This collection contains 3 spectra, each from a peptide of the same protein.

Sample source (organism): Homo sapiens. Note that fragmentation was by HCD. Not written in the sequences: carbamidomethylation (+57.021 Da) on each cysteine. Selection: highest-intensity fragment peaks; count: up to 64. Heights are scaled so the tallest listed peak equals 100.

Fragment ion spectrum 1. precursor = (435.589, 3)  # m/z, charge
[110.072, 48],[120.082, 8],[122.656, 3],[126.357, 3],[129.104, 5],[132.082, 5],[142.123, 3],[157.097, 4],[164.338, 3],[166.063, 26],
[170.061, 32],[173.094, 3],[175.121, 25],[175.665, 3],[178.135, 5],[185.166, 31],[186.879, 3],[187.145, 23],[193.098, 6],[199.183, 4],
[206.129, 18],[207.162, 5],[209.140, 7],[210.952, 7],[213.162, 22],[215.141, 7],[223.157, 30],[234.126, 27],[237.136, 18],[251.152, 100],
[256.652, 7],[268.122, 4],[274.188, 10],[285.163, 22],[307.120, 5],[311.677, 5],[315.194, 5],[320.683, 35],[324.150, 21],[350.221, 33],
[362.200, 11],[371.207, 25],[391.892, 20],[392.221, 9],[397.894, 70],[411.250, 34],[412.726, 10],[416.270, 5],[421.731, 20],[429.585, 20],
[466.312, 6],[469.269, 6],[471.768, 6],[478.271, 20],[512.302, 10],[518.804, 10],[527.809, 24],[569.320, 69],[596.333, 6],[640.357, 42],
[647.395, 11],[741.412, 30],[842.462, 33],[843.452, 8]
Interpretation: LHVLTTAGTHVR (high, 99%)
Fragment matches:
[110.072, 48] immonium H,[120.082, 8] none,[122.656, 3] none,[126.357, 3] none,[129.104, 5] none,[132.082, 5] none,[142.123, 3] none,[157.097, 4] none,[164.338, 3] none,[166.063, 26] none,
[170.061, 32] none,[173.094, 3] TA internal,[175.121, 25] y1,[175.665, 3] none,[178.135, 5] none,[185.166, 31] VL-CO internal,[186.879, 3] none,[187.145, 23] LT-CO internal,[193.098, 6] none,[199.183, 4] none,
[206.129, 18] y3²⁺,[207.162, 5] none,[209.140, 7] HV-CO internal,[210.952, 7] none,[213.162, 22] VL internal,[215.141, 7] LT internal,[223.157, 30] a2,[234.126, 27] none,[237.136, 18] HV internal,[251.152, 100] b2,
[256.652, 7] y4²⁺,[268.122, 4] none,[274.188, 10] y2,[285.163, 22] y5²⁺,[307.120, 5] none,[311.677, 5] y6-H2O²⁺,[315.194, 5] none,[320.683, 35] y6²⁺,[324.150, 21] none,[350.221, 33] b3,
[362.200, 11] y7-H2O²⁺,[371.207, 25] y7²⁺,[391.892, 20] none,[392.221, 9] none,[397.894, 70] y11³⁺,[411.250, 34] y3,[412.726, 10] y8-H2O²⁺,[416.270, 5] none,[421.731, 20] y8²⁺,[429.585, 20] prec-H2O³⁺,
[466.312, 6] none,[469.269, 6] y9-H2O²⁺,[471.768, 6] none,[478.271, 20] y9²⁺,[512.302, 10] y4,[518.804, 10] y10-H2O²⁺,[527.809, 24] y10²⁺,[569.320, 69] y5,[596.333, 6] y11²⁺,[640.357, 42] y6,
[647.395, 11] b6-H2O,[741.412, 30] y7,[842.462, 33] y8,[843.452, 8] none

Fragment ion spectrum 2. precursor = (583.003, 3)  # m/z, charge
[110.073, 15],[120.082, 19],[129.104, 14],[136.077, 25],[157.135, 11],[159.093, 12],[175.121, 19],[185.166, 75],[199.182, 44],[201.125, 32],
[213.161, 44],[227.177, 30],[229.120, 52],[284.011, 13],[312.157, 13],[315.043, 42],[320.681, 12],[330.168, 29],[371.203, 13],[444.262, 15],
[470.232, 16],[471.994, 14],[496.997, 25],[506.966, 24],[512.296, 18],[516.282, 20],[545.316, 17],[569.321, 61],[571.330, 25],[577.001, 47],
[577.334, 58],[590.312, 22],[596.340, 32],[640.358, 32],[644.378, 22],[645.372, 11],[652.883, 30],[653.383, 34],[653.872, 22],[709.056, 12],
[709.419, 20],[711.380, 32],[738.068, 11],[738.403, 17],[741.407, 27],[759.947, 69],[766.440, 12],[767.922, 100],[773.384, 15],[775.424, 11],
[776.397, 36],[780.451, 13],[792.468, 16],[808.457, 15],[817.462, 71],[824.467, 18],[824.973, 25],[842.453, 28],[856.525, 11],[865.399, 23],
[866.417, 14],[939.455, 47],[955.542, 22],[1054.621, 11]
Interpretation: IDTILHVLTTAGTHVR (high, 99%)
Fragment matches:
[110.073, 15] immonium H,[120.082, 19] none,[129.104, 14] none,[136.077, 25] none,[157.135, 11] none,[159.093, 12] none,[175.121, 19] y1,[185.166, 75] VL-CO internal,[199.182, 44] IL-CO internal,[201.125, 32] a2,
[213.161, 44] VL internal,[227.177, 30] IL internal,[229.120, 52] b2,[284.011, 13] none,[312.157, 13] b3-H2O,[315.043, 42] none,[320.681, 12] y6²⁺,[330.168, 29] b3,[371.203, 13] y7²⁺,[444.262, 15] none,
[470.232, 16] none,[471.994, 14] none,[496.997, 25] none,[506.966, 24] y14³⁺,[512.296, 18] y4,[516.282, 20] none,[545.316, 17] none,[569.321, 61] y5,[571.330, 25] none,[577.001, 47] prec-H2O³⁺,
[577.334, 58] prec-NH3³⁺,[590.312, 22] none,[596.340, 32] y11²⁺,[640.358, 32] y6,[644.378, 22] none,[645.372, 11] none,[652.883, 30] y12²⁺,[653.383, 34] y12²⁺+i,[653.872, 22] none,[709.056, 12] none,
[709.419, 20] y13²⁺,[711.380, 32] none,[738.068, 11] none,[738.403, 17] none,[741.407, 27] y7,[759.947, 69] y14²⁺,[766.440, 12] none,[767.922, 100] none,[773.384, 15] none,[775.424, 11] none,
[776.397, 36] none,[780.451, 13] none,[792.468, 16] b7,[808.457, 15] y15-H2O²⁺,[817.462, 71] y15²⁺,[824.467, 18] none,[824.973, 25] none,[842.453, 28] y8,[856.525, 11] none,[865.399, 23] none,
[866.417, 14] none,[939.455, 47] none,[955.542, 22] y9,[1054.621, 11] y10

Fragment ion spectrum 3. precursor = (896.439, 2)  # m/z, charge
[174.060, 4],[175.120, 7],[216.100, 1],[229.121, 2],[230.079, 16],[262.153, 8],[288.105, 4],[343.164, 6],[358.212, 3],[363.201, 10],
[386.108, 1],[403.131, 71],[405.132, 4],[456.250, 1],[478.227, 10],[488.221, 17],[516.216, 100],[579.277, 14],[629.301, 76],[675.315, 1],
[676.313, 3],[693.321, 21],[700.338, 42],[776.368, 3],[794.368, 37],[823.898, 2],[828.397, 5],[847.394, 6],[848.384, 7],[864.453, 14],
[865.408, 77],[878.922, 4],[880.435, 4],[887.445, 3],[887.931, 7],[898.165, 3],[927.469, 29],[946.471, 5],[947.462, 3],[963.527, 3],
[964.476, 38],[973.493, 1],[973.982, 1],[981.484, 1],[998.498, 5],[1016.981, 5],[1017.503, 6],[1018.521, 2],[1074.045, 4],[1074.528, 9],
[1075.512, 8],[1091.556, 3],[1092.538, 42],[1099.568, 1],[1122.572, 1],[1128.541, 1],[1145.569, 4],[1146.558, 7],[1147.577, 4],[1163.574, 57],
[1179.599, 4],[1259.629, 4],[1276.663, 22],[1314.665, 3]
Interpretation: [Acetyl]-MNDLLAQVATNTDTSR (high, 99%)
Fragment matches:
[174.060, 4] b1,[175.120, 7] y1,[216.100, 1] TN internal,[229.121, 2] DL internal,[230.079, 16] ND internal,[262.153, 8] y2,[288.105, 4] b2,[343.164, 6] NDL internal,[358.212, 3] none,[363.201, 10] y3,
[386.108, 1] b3-NH3,[403.131, 71] b3,[405.132, 4] none,[456.250, 1] NDLL internal,[478.227, 10] y4,[488.221, 17] a4,[516.216, 100] b4,[579.277, 14] y5,[629.301, 76] b5,[675.315, 1] y6-H2O,
[676.313, 3] none,[693.321, 21] y6,[700.338, 42] b6,[776.368, 3] none,[794.368, 37] y7,[823.898, 2] none,[828.397, 5] b7,[847.394, 6] y8-H2O,[848.384, 7] y8-NH3,[864.453, 14] none,
[865.408, 77] y8,[878.922, 4] none,[880.435, 4] none,[887.445, 3] none,[887.931, 7] prec-NH3²⁺,[898.165, 3] none,[927.469, 29] b8,[946.471, 5] y9-H2O,[947.462, 3] none,[963.527, 3] none,
[964.476, 38] y9,[973.493, 1] none,[973.982, 1] none,[981.484, 1] b9-NH3,[998.498, 5] b9,[1016.981, 5] none,[1017.503, 6] none,[1018.521, 2] none,[1074.045, 4] none,[1074.528, 9] y10-H2O,
[1075.512, 8] y10-NH3,[1091.556, 3] none,[1092.538, 42] y10,[1099.568, 1] none,[1122.572, 1] none,[1128.541, 1] none,[1145.569, 4] y11-H2O,[1146.558, 7] none,[1147.577, 4] none,[1163.574, 57] y11,
[1179.599, 4] none,[1259.629, 4] y12-NH3,[1276.663, 22] y12,[1314.665, 3] none

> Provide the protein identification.
AP-1 complex subunit gamma-like 2 (AP1G2, O75843).

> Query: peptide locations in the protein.
MNDLLAQVATNTDTSR (268-283), IDTILHVLTTAGTHVR (420-435), LHVLTTAGTHVR (424-435).

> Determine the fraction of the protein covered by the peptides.
Of 785 residues, they cover 32 (4%).